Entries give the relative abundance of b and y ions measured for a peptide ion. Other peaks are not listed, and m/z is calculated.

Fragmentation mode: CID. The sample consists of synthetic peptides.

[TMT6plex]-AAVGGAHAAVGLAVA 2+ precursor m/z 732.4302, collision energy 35
301.207 2 b1
397.230 2 b7++
432.748 5 b8++
468.767 8 y11++
471.313 2 b3
517.801 16 b10++
528.334 2 b4
529.334 2 y6
546.812 21 y13++
582.330 2 y14++
585.356 3 b5
600.372 3 y7
602.854 29 b12++
638.372 100 b13++
656.393 8 b6
671.409 4 y8
687.906 81 b14++
793.452 2 b7
864.489 2 b8
935.526 4 b9
936.526 3 y11
993.548 1 y12
1034.594 4 b10
1163.653 1 y14

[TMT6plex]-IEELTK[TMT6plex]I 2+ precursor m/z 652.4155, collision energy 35
343.254 16 b1
352.249 1 y4++
472.297 24 b2
481.292 5 y6++
489.360 12 y2
586.868 100 b6++
590.407 22 y3
601.339 29 b3
703.492 23 y4
714.424 15 b4
815.471 10 b5
832.534 28 y5
961.577 38 y6

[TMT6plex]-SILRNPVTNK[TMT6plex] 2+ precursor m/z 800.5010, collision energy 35
317.202 10 b1
376.276 42 y1
407.261 1 b5++
430.286 15 b2
455.787 2 b6++
490.319 20 y2
505.321 6 b7++
529.319 9 y7++
543.370 19 b3
555.845 3 b8++
585.861 10 y8++
591.366 49 y3
612.867 23 b9++
642.404 12 y9++
690.435 7 y4
699.471 47 b4
787.488 100 y5
813.514 33 b5
901.530 60 y6
910.567 2 b6
1009.636 27 b7
1057.632 9 y7
1110.683 17 b8
1170.716 9 y8
1224.726 30 b9
1283.800 6 y9

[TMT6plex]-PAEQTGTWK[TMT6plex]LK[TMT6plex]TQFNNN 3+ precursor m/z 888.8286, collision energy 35
327.223 3 b1
361.147 3 y3
398.260 11 b2
508.215 2 y4
527.303 30 b3
636.274 2 y5
655.361 16 b4
729.411 64 b9++
737.321 5 y6
756.409 36 b5
782.964 8 y9++
785.953 43 b10++
813.430 13 b6
914.478 10 b7
926.528 3 y11++
955.038 16 y12++
964.582 69 b11++
1005.562 16 y13++
1015.106 26 b12++
1069.592 18 y14++
1079.135 28 b13++
1094.579 18 y7
1100.557 8 b8
1134.113 10 y15++
1152.670 16 b14++
1169.631 8 y16++
1207.663 15 y8
1209.691 100 b15++
1457.815 2 b9
1564.921 2 y9
1570.899 2 b10

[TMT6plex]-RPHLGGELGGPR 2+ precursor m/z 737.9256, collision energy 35
272.172 1 y2
329.193 1 y3
343.185 1 y7++
386.215 34 y4
488.780 5 b7++
496.767 1 y10++
499.299 31 y5
545.322 4 b8++
573.833 4 b9++
602.343 5 b10++
620.383 3 b3
628.341 1 y6
650.870 10 b11++
685.363 3 y7
742.384 3 y8
790.489 1 b5
847.510 4 b6
855.468 4 y9
976.553 25 b7
992.527 4 y10
1089.580 100 y11
1146.658 4 b9
1203.680 5 b10
1300.732 5 b11

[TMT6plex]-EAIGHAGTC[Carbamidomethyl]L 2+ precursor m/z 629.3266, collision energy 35
292.133 24 y2
358.163 3 y7++
359.213 10 b1
369.211 49 b5++
393.180 13 y3
404.729 34 b6++
414.705 2 y8++
430.250 21 b2
433.240 46 b7++
450.202 8 y4
483.764 36 b8++
521.239 31 y5
543.334 37 b3
563.779 76 b9++
600.355 50 b4
658.298 9 y6
715.319 16 y7
737.414 100 b5
808.451 61 b6
828.403 10 y8
865.473 74 b7
899.440 8 y9
966.521 12 b8

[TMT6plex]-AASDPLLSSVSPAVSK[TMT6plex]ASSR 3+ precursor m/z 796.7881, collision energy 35
301.207 3 b1
349.183 1 y3
372.244 3 b2
420.220 2 y4
459.276 4 b3
482.293 1 y7++
566.338 14 y9++
574.303 60 b4
609.854 9 y10++
659.388 3 y11++
671.356 7 b5
702.904 3 y12++
746.420 9 y13++
777.478 2 y5
784.440 21 b6
802.962 1 y14++
859.504 2 y15++
864.510 8 y6
897.524 7 b7
908.031 100 y16++
963.578 3 y7
965.544 2 y17++
984.556 5 b8
1009.060 4 y18++
1020.591 2 b17++
1034.616 3 y8
1044.578 5 y19++
1064.107 1 b18++
1071.588 4 b9
1107.623 5 b19++
1131.668 25 y9
1170.657 2 b10
1218.700 20 y10
1257.689 3 b11
1317.769 4 y11
1404.801 3 y12
1491.833 4 y13

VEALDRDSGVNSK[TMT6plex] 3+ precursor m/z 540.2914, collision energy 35
188.642 1 y1++
229.118 28 b2
232.158 3 y2++
289.179 35 y3++
300.155 13 b3
338.713 4 y4++
342.687 2 b6++
367.224 10 y5++
376.276 48 y1
400.201 4 b7++
410.740 10 y6++
413.239 9 b4
443.717 5 b8++
463.308 64 y2
468.253 5 y7++
472.228 13 b9++
521.762 94 b10++
528.266 100 b5
546.304 8 y8++
577.351 78 y3
578.783 42 b11++
603.817 33 y9++
622.299 28 b12++
660.359 43 y10++
676.419 6 y4
684.367 3 b6
695.878 88 y11++
733.441 12 y5
760.399 9 y12++
799.394 3 b7
886.427 6 b8
943.448 17 b9
1042.516 24 b10

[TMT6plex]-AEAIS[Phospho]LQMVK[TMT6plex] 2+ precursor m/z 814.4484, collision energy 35
301.207 8 b1
376.276 65 y1
424.267 2 y5++
430.250 20 b2
475.344 9 y2
501.287 21 b3
507.766 2 y6++
564.308 1 y7++
599.827 2 y8++
606.385 21 y3
614.371 30 b4
664.348 3 y9++
734.443 23 y4
781.369 100 b5
847.527 26 y5
894.453 1 b6
1014.526 17 y6
1022.512 10 b7
1127.610 5 y7
1153.553 11 b8
1198.647 9 y8
1252.621 36 b9

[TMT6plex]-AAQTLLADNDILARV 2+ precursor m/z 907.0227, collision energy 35
301.207 9 b1
345.224 5 y3
372.244 12 b2
458.309 5 y4
500.303 22 b3
571.393 69 y5
601.351 27 b4
686.420 14 y6
714.435 47 b5
800.462 100 y7
827.519 57 b6
848.483 42 b14++
915.489 11 y8
986.527 35 y9
1013.583 83 b8
1099.611 40 y10
1127.626 5 b9
1212.695 23 y11
1242.653 63 b10
1313.742 28 y12
1355.737 11 b11
1441.801 10 y13
1468.821 6 b12
1512.838 21 y14
1539.858 4 b13

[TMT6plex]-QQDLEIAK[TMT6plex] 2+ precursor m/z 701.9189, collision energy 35
358.229 16 b1
376.276 20 y1
447.313 25 y2
486.287 10 b2
560.397 31 y3
601.314 100 b3
689.440 16 y4
714.398 8 b4
802.524 84 y5
843.441 36 b5
917.551 17 y6
956.525 24 b6
1027.562 22 b7
1045.609 23 y7

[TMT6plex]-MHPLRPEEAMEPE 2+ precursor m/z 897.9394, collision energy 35
361.211 6 b1
498.270 8 b2
545.805 4 b7++
610.326 7 b8++
645.845 7 b9++
708.406 2 b4
711.365 14 b10++
775.886 100 b11++
824.413 7 b12++
834.319 3 y7
864.508 8 b5
1087.472 2 y9
1090.603 2 b7
1219.646 2 b8
1290.683 1 b9
1297.609 14 y11
1421.723 4 b10
1434.668 6 y12
1550.766 13 b11

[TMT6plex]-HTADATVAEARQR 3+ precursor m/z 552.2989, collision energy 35
175.119 6 y1
230.143 7 y3++
234.642 2 b2++
265.662 21 y4++
270.161 3 b3++
303.178 6 y2
327.674 16 b4++
330.183 2 y5++
363.193 10 b5++
365.701 2 y6++
367.229 7 b1
413.716 10 b6++
415.236 4 y7++
459.279 4 y3
463.251 4 b7++
465.759 2 y8++
468.277 4 b2
498.769 4 b8++
501.278 100 y9++
530.316 15 y4
539.314 7 b3
558.791 1 y10++
594.310 8 y11++
598.809 4 b10++
644.834 28 y12++
654.341 45 b4
659.358 3 y5
676.860 18 b11++
725.378 5 b5
730.395 14 y6
740.889 21 b12++
826.426 7 b6
829.464 3 y7
925.494 2 b7
930.512 2 y8
996.531 1 b8
1001.549 3 y9
1125.574 6 b9

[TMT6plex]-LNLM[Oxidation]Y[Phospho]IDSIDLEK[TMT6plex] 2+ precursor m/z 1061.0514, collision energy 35
343.254 42 b1
376.276 100 y1
457.297 14 b2
467.276 3 y6++
505.318 18 y2
524.790 2 y7++
570.381 12 b3
618.402 56 y3
702.847 99 y9++
717.417 9 b4
733.429 32 y4
776.364 7 y10++
832.906 27 y11++
846.513 18 y5
889.928 14 y12++
933.545 71 y6
960.446 21 b5
1048.572 29 y7
1073.530 13 b6
1161.656 12 y8
1188.557 55 b7
1275.589 18 b8
1388.673 7 b9
1404.686 14 y9
1503.700 25 b10
1551.721 13 y10
1616.784 5 b11
1664.806 14 y11
1745.827 20 b12
1778.849 55 y12